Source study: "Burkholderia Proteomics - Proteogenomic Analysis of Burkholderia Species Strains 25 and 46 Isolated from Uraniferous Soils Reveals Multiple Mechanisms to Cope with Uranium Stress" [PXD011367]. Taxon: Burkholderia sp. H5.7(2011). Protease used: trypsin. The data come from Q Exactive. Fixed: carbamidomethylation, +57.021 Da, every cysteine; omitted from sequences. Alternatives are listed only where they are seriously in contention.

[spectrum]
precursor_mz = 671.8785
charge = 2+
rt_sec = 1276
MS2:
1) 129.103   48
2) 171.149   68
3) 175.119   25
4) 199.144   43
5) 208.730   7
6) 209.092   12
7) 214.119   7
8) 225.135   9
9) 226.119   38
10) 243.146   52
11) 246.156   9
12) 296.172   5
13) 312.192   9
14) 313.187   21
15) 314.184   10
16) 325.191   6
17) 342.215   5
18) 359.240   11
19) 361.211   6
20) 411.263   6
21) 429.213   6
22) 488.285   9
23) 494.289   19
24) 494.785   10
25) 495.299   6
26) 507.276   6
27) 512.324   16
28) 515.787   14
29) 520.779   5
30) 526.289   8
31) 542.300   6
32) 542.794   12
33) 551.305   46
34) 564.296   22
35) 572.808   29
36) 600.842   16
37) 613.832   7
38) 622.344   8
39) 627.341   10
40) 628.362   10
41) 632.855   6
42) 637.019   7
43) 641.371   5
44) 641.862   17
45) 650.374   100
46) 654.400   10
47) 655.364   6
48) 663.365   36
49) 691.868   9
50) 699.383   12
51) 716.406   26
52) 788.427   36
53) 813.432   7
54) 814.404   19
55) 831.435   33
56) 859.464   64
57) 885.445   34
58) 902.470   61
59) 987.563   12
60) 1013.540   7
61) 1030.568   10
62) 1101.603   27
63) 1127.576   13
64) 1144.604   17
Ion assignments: 175.119 y1 | 246.156 y2 | 359.240 y3 | 488.285 y4 | 716.406 y6 | 831.435 y7 | 902.470 y8 | 1030.568 y9 | 515.787 y9++ | 1144.604 y10 | 572.808 y10++ | 622.344 y11++ | 199.144 b2 | 313.187 b3 | 512.324 b5 | 627.341 b6 | 342.215 y3-NH3 | 641.371 y5-H2O | 699.383 y6-NH3 | 813.432 y7-H2O | 814.404 y7-NH3 | 885.445 y8-NH3 | 1013.540 y9-NH3 | 507.276 y9-NH3++ | 1127.576 y10-NH3 | 564.296 y10-NH3++ | 613.832 y11-NH3++ | 495.299 b5-NH3 | 171.149 a2 | 663.365 precursor-NH3++ | 214.119 int VN | 243.146 int NK | 314.184 int NKA | 429.213 int NKAD
Putative peptide: VVNKADGK(carb)EIAR (prob. 0.45); alternatively VVNKADGK(carb)ELAR (prob. 0.45); alternatively anything else (prob. 0.10)